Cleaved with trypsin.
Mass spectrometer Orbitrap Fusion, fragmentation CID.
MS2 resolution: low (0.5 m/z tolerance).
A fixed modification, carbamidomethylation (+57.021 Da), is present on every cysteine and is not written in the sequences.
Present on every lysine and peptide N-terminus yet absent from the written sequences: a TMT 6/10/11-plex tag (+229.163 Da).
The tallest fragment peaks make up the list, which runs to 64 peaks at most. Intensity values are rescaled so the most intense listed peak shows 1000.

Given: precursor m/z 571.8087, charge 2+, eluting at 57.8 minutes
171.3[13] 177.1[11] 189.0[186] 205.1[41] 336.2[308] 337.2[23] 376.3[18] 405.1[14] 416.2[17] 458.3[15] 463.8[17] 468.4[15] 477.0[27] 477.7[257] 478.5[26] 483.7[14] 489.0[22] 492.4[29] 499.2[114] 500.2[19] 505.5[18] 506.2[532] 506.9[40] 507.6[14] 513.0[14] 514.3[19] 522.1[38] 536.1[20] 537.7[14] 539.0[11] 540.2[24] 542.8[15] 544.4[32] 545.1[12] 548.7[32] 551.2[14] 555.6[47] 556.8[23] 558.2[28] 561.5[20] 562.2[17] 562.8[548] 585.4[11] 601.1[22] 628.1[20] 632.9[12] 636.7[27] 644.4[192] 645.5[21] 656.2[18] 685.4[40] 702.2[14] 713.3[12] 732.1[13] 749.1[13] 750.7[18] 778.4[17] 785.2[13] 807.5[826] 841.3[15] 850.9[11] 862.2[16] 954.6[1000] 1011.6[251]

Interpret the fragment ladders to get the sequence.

The precursor ion at m/z 571.8087 carries charge 2+, so its neutral mass is 1141.603 Da.

y fragments, read from the C-terminus, starting with one water and one proton (19.018):
y2 189.0: +170.0 = a gap that fits A + V, or G + L/I (order open)
y3 336.2: +147.2 = F
y4 499.2: +163.0 = Y
y5 685.4: +186.2 = W
What is left from the last y ion to MH+: 457.2 = a gap that fits D + L/I, or E + V, or M + P, or N + N, after taking off the terminal +229.16 (order open)

Reading the b ions from the N-terminus, with a proton (1.007) as the start:
b ion 644.4: +643.4 = a gap that fits G + K(+229.16), after taking off the terminal +229.16 (order open)
b ion 807.5: +163.1 = Y
b ion 954.6: +147.1 = F
b ion 1011.6: +57.0 = G
The gap from the last b ion to the whole peptide (MH+, less water) is 113.0, which corresponds to L/I

From these steps alone: [gap 457.2]WYFGL. Leu and Ile weigh the same, so both are written L.

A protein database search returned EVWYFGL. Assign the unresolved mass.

(tmt)-EV weighs 457.274, for the gap of 457.2.
Its calculated mass is 1141.601 Da, and the precursor gives 1141.603.

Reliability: confident
Assignments: 189.0 y2, 336.2 y3, 499.2 y4, 685.4 y5, 644.4 b3, 807.5 b4, 954.6 b5, 1011.6 b6, 562.8 parent-H2O^2, 500.2 y4 iso1, 645.5 b3 iso1